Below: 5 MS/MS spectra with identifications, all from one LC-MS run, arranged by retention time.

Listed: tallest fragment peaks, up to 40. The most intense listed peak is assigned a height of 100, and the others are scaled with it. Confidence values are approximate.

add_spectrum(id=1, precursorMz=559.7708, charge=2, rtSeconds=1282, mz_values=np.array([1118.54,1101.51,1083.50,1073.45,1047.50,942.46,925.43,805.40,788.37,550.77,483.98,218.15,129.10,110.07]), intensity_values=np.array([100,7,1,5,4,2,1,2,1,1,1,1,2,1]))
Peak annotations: 805.40 (b6) | 942.46 (b7 +H) | 788.37 (b6-17) | 925.43 (b7-17) | 550.77 (precursor-18^2) | 1118.54 (precursor) | 110.07 (imm(H))
Leading candidate: RERAYEHSA (probable, 90%)
Theoretical neutral mass: 1117.5265 Da
Precursor error: +0.5 ppm
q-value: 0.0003

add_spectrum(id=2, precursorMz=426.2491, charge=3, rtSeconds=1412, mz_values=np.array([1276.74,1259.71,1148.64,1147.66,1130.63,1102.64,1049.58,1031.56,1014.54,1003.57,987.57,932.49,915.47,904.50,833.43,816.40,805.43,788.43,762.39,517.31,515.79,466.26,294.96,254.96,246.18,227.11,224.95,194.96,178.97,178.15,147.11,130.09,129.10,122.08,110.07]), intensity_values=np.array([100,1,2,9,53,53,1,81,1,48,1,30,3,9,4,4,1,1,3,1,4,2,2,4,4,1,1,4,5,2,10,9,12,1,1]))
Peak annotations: 147.11 (y1 +K) | 246.18 (y2 +V) | 517.31 (y10^2) | 762.39 (b7) | 833.43 (b8 +A) | 932.49 (b9 +V) | 1031.56 (b10 +V) | 1130.63 (b11 +V) | 129.10 (y1-18) | 130.09 (y1-17) | 227.11 (b2-17) | 816.40 (b8-17) | 915.47 (b9-17) | 1014.54 (b10-17) | 805.43 (a8) | 904.50 (a9) | 1003.57 (a10) | 1102.64 (a11) | 1276.74 (precursor)
Leading candidate: SRTSSSRAVVVK (confident, 99%)
Theoretical neutral mass: 1275.7259 Da
Precursor error: -0.3 ppm
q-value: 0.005

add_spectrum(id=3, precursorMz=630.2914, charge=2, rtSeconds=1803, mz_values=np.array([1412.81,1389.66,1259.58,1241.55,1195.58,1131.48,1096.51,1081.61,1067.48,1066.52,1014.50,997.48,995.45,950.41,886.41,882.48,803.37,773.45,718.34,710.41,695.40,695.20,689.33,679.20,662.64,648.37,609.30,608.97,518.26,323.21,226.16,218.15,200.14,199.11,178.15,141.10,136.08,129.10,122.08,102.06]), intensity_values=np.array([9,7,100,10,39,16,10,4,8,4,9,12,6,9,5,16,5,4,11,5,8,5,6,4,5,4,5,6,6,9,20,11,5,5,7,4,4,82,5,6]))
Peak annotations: 1131.48 (y9) | 689.33 (b6) | 803.37 (b7 +N) | 950.41 (b8 +M(ox)) | 1067.48 (y9-64) | 199.11 (b2-17) | 886.41 (b8-64) | 1014.50 (b9-64) | 1259.58 (precursor) | 102.06 (imm(E)) | 136.08 (imm(Y))
Leading candidate: KSEMNVNM(ox)KY (probable, 90%)
Theoretical neutral mass: 1258.5686 Da
Precursor error: -0.3 ppm
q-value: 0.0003

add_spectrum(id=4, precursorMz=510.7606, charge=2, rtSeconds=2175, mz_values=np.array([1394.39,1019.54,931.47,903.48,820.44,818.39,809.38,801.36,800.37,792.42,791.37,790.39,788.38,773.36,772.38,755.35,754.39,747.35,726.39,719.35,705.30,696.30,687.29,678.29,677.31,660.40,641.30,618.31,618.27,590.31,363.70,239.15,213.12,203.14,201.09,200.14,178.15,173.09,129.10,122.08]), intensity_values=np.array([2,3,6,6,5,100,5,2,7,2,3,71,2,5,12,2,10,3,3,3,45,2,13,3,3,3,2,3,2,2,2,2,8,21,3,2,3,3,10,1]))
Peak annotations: 203.14 (y2 +LA) | 820.44 (y7) | 201.09 (b2 +AE) | 618.27 (b5 +M(ox)RN) | 705.30 (b6 +S) | 818.39 (b7 +I) | 931.47 (b8 +L) | 641.30 (b6-64) | 687.29 (b6-18) | 754.39 (b7-64) | 800.37 (b7-18) | 801.36 (b7-17) | 173.09 (a2) | 677.31 (a6) | 790.39 (a7) | 903.48 (a8)
Leading candidate: AEM(ox)RNSILA (confident, 99%)
Theoretical neutral mass: 1019.5070 Da
Precursor error: -0.3 ppm
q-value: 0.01

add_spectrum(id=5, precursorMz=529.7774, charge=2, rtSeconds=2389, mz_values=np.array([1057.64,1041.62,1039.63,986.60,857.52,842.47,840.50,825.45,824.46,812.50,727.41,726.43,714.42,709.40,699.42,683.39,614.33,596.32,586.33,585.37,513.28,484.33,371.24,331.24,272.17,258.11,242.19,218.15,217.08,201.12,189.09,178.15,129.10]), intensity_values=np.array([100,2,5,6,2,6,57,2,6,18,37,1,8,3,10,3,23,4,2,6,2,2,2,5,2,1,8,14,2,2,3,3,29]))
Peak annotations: 272.17 (y2 +RP) | 371.24 (y3 +V) | 484.33 (y4 +L) | 585.37 (y5 +T) | 714.42 (y6 +E) | 842.47 (y7 +Q) | 217.08 (b2 +SE) | 824.46 (y7-18) | 825.45 (y7-17) | 189.09 (a2)
Leading candidate: SEQETLVRP (probable, 90%)
Theoretical neutral mass: 1057.5404 Da
Precursor error: -0.1 ppm
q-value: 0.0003

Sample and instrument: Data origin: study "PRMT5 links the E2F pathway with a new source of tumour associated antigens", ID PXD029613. The sample was sourced from Homo sapiens. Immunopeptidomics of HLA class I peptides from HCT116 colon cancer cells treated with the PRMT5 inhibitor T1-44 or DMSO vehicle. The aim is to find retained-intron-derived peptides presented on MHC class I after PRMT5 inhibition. Sample conditions: strain: HCT116; material: colon cancer cells. Peptides analyzed as is, no protease digest. The instrument was Orbitrap Fusion Lumos.